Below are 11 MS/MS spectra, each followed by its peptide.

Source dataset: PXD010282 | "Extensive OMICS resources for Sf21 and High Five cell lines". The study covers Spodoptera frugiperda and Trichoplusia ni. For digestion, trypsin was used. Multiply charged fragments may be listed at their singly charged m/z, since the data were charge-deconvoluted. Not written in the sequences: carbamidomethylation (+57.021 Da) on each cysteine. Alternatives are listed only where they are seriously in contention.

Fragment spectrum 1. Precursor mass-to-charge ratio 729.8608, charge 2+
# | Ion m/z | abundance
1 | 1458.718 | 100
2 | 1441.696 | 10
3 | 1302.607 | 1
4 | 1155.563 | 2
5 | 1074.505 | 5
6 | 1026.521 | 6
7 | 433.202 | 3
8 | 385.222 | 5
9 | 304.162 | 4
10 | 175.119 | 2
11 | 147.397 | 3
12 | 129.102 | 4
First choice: RLDAIAAAEDEER
Estimated probability: 90%
Modifications: none; Theoretical neutral mass: 1457.7110 Da; Mass error: -2.7 ppm; Residues the ladder does not order: L2-D3, A4-D10
Marked peaks:
* 175.119 = y(1)
* 304.162 = y(2)
* 433.202 = y(3)
* 1074.505 = y(10)
* 1302.607 = y(12)
* 385.222 = b(3)
* 1026.521 = b(10)
* 1155.563 = b(11)
* 1458.718 = precursor

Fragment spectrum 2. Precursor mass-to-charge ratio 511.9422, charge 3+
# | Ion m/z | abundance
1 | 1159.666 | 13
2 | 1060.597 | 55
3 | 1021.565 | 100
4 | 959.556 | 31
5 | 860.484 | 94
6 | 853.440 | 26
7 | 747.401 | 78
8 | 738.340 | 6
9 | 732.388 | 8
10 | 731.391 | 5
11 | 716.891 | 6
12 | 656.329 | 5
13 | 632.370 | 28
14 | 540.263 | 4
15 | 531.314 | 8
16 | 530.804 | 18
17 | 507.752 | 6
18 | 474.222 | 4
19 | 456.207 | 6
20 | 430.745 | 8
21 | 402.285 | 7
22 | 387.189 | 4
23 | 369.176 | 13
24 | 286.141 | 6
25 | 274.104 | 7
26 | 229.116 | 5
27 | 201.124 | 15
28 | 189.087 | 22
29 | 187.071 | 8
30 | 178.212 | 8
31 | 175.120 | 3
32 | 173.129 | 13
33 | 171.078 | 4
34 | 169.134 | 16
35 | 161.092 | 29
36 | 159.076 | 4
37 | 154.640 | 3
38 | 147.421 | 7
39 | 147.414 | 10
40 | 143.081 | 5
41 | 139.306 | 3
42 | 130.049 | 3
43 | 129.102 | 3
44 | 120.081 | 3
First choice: TSGEVTVIDTEVRK
Estimated probability: 99%
Modifications: none; Theoretical neutral mass: 1532.8046 Da; Mass error: +0.1 ppm; Protein's organism: Trichoplusia ni; Residues the ladder does not order: G3-E4, T10-E11, V12-K14
Marked peaks:
* 402.285 = y(3)
* 632.370 = y(5)
* 747.401 = y(6)
* 860.484 = y(7)
* 430.745 = y(7)^2
* 959.556 = y(8)
* 1060.597 = y(9)
* 530.804 = y(9)^2
* 1159.666 = y(10)
* 716.891 = y(13)^2
* 189.087 = b(2)
* 474.222 = b(5)
* 129.102 = y(1)-18
* 171.078 = b(2)-18
* 456.207 = b(5)-18
* 656.329 = b(7)-18
* 161.092 = a(2)
* 159.076 = internal GE-28
* 173.129 = internal VT-28
* 187.071 = internal GE
* 201.124 = internal VT
* 229.116 = internal EV
* 274.104 = internal SGE
* 286.141 = internal GEV
* 387.189 = internal GEVT

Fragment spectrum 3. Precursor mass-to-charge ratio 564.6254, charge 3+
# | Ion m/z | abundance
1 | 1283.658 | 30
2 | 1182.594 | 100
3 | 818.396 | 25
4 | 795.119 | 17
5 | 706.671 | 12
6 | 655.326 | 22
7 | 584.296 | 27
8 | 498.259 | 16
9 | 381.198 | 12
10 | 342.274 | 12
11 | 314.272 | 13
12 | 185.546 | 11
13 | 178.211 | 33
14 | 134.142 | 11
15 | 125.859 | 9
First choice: VTHATPGPIYAHSANR
Estimated probability: 90%
Modifications: none; Theoretical neutral mass: 1690.8540 Da; Mass error: +0.2 ppm; Protein's organism: Trichoplusia ni; Residues the ladder does not order: V1-A4, P6-P8, H12-R16
Marked peaks:
* 584.296 = y(5)
* 655.326 = y(6)
* 818.396 = y(7)
* 1182.594 = y(11)
* 1283.658 = y(12)
* 381.198 = b(8)^2

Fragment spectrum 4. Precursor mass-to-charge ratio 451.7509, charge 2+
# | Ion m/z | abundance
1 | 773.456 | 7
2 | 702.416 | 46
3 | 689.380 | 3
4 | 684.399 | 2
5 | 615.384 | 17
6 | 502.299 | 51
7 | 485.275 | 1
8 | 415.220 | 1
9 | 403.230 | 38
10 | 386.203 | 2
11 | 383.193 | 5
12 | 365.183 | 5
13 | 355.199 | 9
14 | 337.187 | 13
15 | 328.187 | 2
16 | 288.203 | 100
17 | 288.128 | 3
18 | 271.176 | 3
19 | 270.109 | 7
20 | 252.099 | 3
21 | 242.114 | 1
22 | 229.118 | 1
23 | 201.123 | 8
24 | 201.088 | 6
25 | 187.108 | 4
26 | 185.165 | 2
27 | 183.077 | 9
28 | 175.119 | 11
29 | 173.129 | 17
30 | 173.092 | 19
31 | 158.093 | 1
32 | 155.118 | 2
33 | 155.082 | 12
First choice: EASLVDIR
Estimated probability: 99%
Modifications: none; Theoretical neutral mass: 901.4869 Da; Mass error: +0.4 ppm; Protein's organism: Trichoplusia ni; Residues the ladder does not order: none
Marked peaks:
* 175.119 = y(1)
* 288.203 = y(2)
* 403.230 = y(3)
* 502.299 = y(4)
* 615.384 = y(5)
* 702.416 = y(6)
* 773.456 = y(7)
* 201.088 = b(2)
* 158.093 = y(1)-17
* 271.176 = y(2)-17
* 386.203 = y(3)-17
* 485.275 = y(4)-17
* 684.399 = y(6)-18
* 183.077 = b(2)-18
* 270.109 = b(3)-18
* 383.193 = b(4)-18
* 173.092 = a(2)
* 173.129 = internal SL-28
* 201.123 = internal SL
* 229.118 = internal DI
* 328.187 = internal LVD
* 415.220 = internal SLVD

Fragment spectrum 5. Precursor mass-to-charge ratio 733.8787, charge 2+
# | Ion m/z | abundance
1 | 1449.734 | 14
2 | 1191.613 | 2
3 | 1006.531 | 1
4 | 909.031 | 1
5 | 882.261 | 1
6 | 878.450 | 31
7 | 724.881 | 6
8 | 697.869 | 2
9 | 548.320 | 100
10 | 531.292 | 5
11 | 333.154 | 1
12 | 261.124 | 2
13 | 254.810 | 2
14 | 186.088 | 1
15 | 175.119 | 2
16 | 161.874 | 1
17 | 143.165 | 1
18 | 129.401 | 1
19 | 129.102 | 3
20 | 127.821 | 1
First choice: QFGQKPSGGPGGPPR
Estimated probability: 90%
Modifications: none; Theoretical neutral mass: 1465.7426 Da; Mass error: +0.2 ppm; Protein's organism: Trichoplusia ni; Residues the ladder does not order: Q1-F2, P6-P14
Marked peaks:
* 175.119 = y(1)
* 878.450 = y(10)
* 1006.531 = y(11)
* 1191.613 = y(13)
* 333.154 = b(3)
* 724.881 = precursor-18^2

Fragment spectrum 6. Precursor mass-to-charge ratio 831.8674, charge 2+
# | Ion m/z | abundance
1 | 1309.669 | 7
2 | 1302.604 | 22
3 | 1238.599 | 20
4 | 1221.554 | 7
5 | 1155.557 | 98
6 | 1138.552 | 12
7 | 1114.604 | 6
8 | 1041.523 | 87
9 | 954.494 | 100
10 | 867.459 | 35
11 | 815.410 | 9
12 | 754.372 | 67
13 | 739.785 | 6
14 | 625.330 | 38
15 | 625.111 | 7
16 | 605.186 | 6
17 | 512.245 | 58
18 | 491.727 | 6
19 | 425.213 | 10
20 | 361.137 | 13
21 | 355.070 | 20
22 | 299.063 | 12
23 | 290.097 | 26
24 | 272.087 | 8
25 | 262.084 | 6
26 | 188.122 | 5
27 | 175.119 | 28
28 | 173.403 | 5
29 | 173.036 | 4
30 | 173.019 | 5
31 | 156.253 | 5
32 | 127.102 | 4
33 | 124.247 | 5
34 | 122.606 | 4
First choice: SSDAM[+15.9949]NSSIEISSYR
Estimated probability: 99%
Modifications: oxidation on M5; Theoretical neutral mass: 1661.7203 Da; Mass error: -0.0 ppm; Protein's organism: Trichoplusia ni; Residues the ladder does not order: S1-D3, S13-Y14
Marked peaks:
* 175.119 = y(1)
* 425.213 = y(3)
* 512.245 = y(4)
* 625.330 = y(5)
* 754.372 = y(6)
* 867.459 = y(7)
* 954.494 = y(8)
* 1041.523 = y(9)
* 1155.557 = y(10)
* 1302.604 = y(11)
* 290.097 = b(3)
* 361.137 = b(4)
* 1138.552 = y(10)-17
* 1238.599 = y(11)-64
* 272.087 = b(3)-18
* 605.186 = b(6)-17
* 262.084 = internal M[+15.9949]N

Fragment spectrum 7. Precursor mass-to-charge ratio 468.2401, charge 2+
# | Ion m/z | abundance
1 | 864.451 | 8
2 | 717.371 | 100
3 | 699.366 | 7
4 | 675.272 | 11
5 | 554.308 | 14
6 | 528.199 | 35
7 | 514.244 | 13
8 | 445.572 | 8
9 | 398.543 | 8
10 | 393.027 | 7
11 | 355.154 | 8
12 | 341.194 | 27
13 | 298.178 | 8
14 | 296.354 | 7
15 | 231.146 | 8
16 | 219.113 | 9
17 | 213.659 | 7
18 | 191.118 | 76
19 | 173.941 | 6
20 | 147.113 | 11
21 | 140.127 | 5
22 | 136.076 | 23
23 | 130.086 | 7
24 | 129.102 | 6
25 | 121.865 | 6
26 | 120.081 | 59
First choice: AFYNVHGK
Estimated probability: 98%
Modifications: none; Theoretical neutral mass: 934.4661 Da; Mass error: -0.5 ppm; Residues the ladder does not order: N4-V5, H6-G7
Marked peaks:
* 147.113 = y(1)
* 341.194 = y(3)
* 554.308 = y(5)
* 717.371 = y(6)
* 864.451 = y(7)
* 219.113 = b(2)
* 129.102 = y(1)-18
* 130.086 = y(1)-17
* 191.118 = a(2)
* 514.244 = internal YNVH
* 120.081 = immonium F
* 136.076 = immonium Y

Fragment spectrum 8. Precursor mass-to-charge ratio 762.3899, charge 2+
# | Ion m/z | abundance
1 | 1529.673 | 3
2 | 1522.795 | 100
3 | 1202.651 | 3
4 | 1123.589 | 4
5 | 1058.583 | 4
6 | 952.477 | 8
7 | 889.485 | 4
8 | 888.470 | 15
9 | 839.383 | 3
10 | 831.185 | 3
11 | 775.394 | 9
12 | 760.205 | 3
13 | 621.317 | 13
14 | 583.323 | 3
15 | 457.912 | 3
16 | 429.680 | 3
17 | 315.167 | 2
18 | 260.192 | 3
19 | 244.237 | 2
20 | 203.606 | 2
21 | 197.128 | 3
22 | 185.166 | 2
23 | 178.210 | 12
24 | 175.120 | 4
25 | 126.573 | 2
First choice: GSLGSGILAM[+15.9949]PMAFR
Estimated probability: 90%
Modifications: oxidation on M10; Theoretical neutral mass: 1522.7636 Da; Mass error: +1.1 ppm; Residues the ladder does not order: G1-G4, S5-I7, L8-M10, P11-F14
Marked peaks:
* 175.120 = y(1)
* 621.317 = y(5)
* 952.477 = y(8)
* 315.167 = b(4)
* 775.394 = y(7)-64
* 1058.583 = y(10)-64

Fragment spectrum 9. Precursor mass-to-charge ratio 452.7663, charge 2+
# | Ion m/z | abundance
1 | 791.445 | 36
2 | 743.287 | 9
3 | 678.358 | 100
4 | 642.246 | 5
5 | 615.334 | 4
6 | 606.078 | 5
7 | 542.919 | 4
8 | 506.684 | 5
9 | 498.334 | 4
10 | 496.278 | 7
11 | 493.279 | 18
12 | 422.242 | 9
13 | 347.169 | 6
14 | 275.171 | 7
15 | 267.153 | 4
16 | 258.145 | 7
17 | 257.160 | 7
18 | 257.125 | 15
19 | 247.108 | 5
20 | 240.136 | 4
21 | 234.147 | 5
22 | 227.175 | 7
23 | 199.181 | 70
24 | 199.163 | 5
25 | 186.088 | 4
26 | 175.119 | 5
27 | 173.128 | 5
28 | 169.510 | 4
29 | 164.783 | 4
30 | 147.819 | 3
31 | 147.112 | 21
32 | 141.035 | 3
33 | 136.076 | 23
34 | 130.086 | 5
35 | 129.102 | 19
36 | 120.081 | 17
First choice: LLGQAFQK
Estimated probability: 99%
Modifications: none; Theoretical neutral mass: 903.5178 Da; Mass error: +0.3 ppm; Protein's organism: Trichoplusia ni; Residues the ladder does not order: G3-Q4
Marked peaks:
* 147.112 = y(1)
* 275.171 = y(2)
* 422.242 = y(3)
* 493.279 = y(4)
* 678.358 = y(6)
* 791.445 = y(7)
* 227.175 = b(2)
* 129.102 = y(1)-18
* 130.086 = y(1)-17
* 257.160 = y(2)-18
* 258.145 = y(2)-17
* 199.181 = a(2)
* 186.088 = internal GQ
* 257.125 = internal GQA
* 347.169 = internal QAF
* 120.081 = immonium F

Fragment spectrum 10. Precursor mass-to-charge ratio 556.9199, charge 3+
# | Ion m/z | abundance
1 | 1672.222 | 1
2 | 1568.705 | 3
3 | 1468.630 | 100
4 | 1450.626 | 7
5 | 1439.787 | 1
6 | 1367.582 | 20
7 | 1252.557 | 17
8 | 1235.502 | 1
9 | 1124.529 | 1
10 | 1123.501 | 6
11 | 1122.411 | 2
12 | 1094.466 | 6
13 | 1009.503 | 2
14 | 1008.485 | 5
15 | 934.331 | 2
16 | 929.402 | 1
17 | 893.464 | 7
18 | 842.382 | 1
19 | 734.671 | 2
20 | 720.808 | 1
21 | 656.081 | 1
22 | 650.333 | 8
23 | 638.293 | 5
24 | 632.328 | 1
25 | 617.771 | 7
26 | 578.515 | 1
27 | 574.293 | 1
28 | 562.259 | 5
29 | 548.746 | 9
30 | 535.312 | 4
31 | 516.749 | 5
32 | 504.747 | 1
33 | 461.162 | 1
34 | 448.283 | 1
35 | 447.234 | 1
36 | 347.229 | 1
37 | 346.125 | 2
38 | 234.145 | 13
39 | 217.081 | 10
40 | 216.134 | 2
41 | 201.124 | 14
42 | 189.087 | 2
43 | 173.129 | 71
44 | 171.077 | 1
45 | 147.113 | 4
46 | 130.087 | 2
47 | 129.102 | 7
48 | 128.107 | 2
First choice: TVTDEDDDKDSTLSK
Estimated probability: 99%
Modifications: none; Theoretical neutral mass: 1667.7374 Da; Mass error: +0.3 ppm; Residues the ladder does not order: T1-V2, D8-K9
Marked peaks:
* 147.113 = y(1)
* 234.145 = y(2)
* 347.229 = y(3)
* 448.283 = y(4)
* 535.312 = y(5)
* 650.333 = y(6)
* 893.464 = y(8)
* 447.234 = y(8)^2
* 1008.485 = y(9)
* 504.747 = y(9)^2
* 1123.501 = y(10)
* 562.259 = y(10)^2
* 1252.557 = y(11)
* 1367.582 = y(12)
* 1468.630 = y(13)
* 201.124 = b(2)
* 129.102 = y(1)-18
* 130.087 = y(1)-17
* 216.134 = y(2)-18
* 632.328 = y(6)-18
* 617.771 = y(11)-18^2
* 1450.626 = y(13)-18
* 173.129 = a(2)
* 171.077 = internal ST-18
* 189.087 = internal ST
* 217.081 = internal TD
* 346.125 = internal TDE

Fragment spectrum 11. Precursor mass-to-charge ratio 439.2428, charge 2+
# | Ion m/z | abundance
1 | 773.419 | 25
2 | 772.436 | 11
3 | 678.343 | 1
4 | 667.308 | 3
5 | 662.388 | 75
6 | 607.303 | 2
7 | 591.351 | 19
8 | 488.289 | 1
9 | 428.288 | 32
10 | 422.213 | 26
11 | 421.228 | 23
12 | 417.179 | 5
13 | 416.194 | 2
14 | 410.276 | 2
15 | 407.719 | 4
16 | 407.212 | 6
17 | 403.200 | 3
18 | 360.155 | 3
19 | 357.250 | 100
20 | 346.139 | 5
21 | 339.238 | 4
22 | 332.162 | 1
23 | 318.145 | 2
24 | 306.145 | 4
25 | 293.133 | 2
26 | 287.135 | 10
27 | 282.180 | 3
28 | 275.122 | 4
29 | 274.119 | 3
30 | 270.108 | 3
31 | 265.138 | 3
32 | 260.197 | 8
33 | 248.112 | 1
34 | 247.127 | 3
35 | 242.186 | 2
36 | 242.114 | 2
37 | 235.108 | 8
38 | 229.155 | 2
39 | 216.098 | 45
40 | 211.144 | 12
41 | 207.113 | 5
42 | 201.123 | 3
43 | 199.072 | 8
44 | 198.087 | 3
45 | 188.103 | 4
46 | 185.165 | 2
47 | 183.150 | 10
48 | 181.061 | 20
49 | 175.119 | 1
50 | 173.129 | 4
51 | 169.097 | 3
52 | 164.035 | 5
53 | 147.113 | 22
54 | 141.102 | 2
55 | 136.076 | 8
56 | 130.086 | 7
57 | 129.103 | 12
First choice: SQAYAPLK
Estimated probability: 99%
Modifications: none; Theoretical neutral mass: 876.4705 Da; Mass error: +0.6 ppm; Residues the ladder does not order: S1-Q2
Marked peaks:
* 147.113 = y(1)
* 260.197 = y(2)
* 357.250 = y(3)
* 428.288 = y(4)
* 591.351 = y(5)
* 662.388 = y(6)
* 216.098 = b(2)
* 287.135 = b(3)
* 129.103 = y(1)-18
* 130.086 = y(1)-17
* 242.186 = y(2)-18
* 339.238 = y(3)-18
* 410.276 = y(4)-18
* 773.419 = y(7)-17
* 198.087 = b(2)-18
* 199.072 = b(2)-17
* 270.108 = b(3)-17
* 188.103 = a(2)
* 141.102 = internal AP-28
* 169.097 = internal AP
* 183.150 = internal PL-28
* 207.113 = internal AY-28
* 211.144 = internal PL
* 235.108 = internal AY
* 282.180 = internal APL
* 306.145 = internal AYA
* 332.162 = internal YAP
* 403.200 = internal AYAP
* 136.076 = immonium Y